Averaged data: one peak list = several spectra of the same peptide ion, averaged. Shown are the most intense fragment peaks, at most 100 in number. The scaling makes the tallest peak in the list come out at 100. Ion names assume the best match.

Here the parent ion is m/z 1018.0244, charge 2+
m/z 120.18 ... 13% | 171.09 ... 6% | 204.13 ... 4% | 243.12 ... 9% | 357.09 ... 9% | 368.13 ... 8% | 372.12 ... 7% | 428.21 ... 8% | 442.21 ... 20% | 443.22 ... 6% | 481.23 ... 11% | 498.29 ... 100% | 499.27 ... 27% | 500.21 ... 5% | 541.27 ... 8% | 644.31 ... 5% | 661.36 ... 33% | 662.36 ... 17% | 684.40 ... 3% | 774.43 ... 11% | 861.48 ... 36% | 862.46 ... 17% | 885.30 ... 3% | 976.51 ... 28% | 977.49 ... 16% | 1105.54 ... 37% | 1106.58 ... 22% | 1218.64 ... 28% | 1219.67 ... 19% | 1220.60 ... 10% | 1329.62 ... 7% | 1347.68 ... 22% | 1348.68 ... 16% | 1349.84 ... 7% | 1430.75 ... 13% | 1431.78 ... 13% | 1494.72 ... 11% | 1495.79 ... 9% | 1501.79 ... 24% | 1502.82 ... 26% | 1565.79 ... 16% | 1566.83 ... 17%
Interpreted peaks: [(442.21, "a5"), (481.23, "y4-NH3"), (498.29, "y4"), (499.27, "y4 isotope"), (541.27, "b6"), (644.31, "y5-NH3"), (661.36, "y5"), (662.36, "y5 isotope"), (774.43, "y6"), (861.48, "y7"), (862.46, "y7 isotope"), (976.51, "y8"), (977.49, "y8 isotope"), (1105.54, "y9"), (1106.58, "y9 isotope"), (1218.64, "y10"), (1219.67, "y10 isotope"), (1329.62, "y11-H2O"), (1347.68, "y11"), (1348.68, "y11 isotope"), (1494.72, "y12"), (1495.79, "y12 isotope"), (1565.79, "y13"), (1566.83, "y13 isotope")]
Putative peptide: ALEGVAM(ox)ELEDSLYPLLR
How sure: 0.99
Mods: oxidation on M7
Calculated monoisotopic mass: 2034.0343 Da
Share of listed intensity explained: 75%
Order not fixed by the main ion series: A1-V5, P15-R18

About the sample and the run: Species: Zea mays. Acquired with HCD fragmentation. The fragment scans are low resolution (about ±0.5 m/z).